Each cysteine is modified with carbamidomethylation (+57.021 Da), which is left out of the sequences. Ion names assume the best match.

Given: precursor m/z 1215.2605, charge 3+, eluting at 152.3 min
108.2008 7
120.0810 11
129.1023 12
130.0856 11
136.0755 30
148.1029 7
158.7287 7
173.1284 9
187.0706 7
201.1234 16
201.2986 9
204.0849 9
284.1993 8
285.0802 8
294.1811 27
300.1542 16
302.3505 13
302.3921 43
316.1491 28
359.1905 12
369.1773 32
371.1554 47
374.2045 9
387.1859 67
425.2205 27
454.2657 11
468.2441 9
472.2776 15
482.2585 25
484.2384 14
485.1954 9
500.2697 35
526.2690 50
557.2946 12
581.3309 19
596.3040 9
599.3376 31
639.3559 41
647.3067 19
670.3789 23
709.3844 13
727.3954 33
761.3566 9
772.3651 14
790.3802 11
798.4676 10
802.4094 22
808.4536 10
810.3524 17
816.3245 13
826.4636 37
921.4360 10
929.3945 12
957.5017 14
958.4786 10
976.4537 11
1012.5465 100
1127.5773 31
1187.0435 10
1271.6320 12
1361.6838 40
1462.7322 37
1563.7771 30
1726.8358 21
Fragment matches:
1012.5465,y8
387.1859,b4
526.2690,y4
371.1554,internal-PSAD
639.3559,y5
1361.6838,y11
1462.7322,y12
826.4636,b9
500.2697,b5
727.3954,b8
369.1773,b4-H2O
599.3376,b6
1127.5773,y9
1563.7771,y13
136.0755,Y immonium
316.1491,b3
294.1811,y2
425.2205,y3
482.2585,b5-H2O
670.3789,b7
802.4094,y6
1726.8358,y14
581.3309,b6-H2O
647.3067,internal-PSADLY
300.1542,internal-LDA
201.1234,b2
472.2776,a5
957.5017,b10
484.2384,internal-PSADL
709.3844,b8-H2O
1271.6320,b13
129.1023,y1-H2O
359.1905,a4
130.0856,y1-NH3
120.0810,F immonium
808.4536,b9-H2O
798.4676,a9
173.1284,a2
374.2045,internal-PLY
284.1993,internal-AIV
187.0706,internal-DA
Best hit: SLDAIVAGVMEANPSADLYYTTFSDPLYLTMFK (99%)
Formula: C167H251N35O52S2
Mass error: +2.3 ppm
Intensity explained: 80%
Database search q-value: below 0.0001
Taxon: Mus musculus
Neutral mass: 3642.760 Da
Order not shown by the fragments: S1-L2, E11-N13, P14-Y19, F23-S24, P26-L27, F32-K33

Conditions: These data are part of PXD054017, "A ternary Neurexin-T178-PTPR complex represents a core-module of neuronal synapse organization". The study's record names Mus musculus and Rattus norvegicus. Conditions of this sample: material: brain membrane fraction; treatment: none (input membranes); method: Q Exactive HF-X, HCD top25. The digestion used trypsin. Fragmentation = HCD.